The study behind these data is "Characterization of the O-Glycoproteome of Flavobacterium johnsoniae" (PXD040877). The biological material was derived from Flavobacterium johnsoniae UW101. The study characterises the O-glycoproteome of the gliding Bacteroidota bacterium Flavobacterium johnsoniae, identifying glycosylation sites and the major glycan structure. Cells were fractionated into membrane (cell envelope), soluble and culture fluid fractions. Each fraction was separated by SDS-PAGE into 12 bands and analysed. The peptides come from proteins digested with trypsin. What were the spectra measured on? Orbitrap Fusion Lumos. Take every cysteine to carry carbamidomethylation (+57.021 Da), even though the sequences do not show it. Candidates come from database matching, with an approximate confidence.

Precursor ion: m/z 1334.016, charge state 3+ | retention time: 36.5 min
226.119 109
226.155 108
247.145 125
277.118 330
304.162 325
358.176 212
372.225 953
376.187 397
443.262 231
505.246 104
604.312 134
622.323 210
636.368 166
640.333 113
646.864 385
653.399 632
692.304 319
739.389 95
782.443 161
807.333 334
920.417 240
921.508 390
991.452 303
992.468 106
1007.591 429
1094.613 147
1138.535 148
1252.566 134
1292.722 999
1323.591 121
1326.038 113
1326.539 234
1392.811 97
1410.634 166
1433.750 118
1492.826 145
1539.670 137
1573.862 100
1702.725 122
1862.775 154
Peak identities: 226.12 (internal-APG), 226.16 (internal-KP), 247.15 (internal-FV), 277.12 (b2), 358.18 (b3-18), 372.23 (y4), 376.19 (b3), 443.26 (y5), 505.25 (b4-18), 604.31 (b5-18), 622.32 (b5), 636.37 (y7-17), 640.33 (internal-PTSPKE), 646.86 (y13^2+), 653.40 (y7), 782.44 (y8), 991.45 (b9-17), 1007.59 (y10), 1094.61 (y11), 1292.72 (y13), 1492.83 (y15)
First choice: EFVFVNNGTKPLIITNAQGSCGCTVPTSPKEPIAPGAK
Match confidence: 90%
PTMs: only the fixed ones
Calculated mass: 3999.0234 Da
Explained intensity: 65%
Measured neutral mass: 3999.026 Da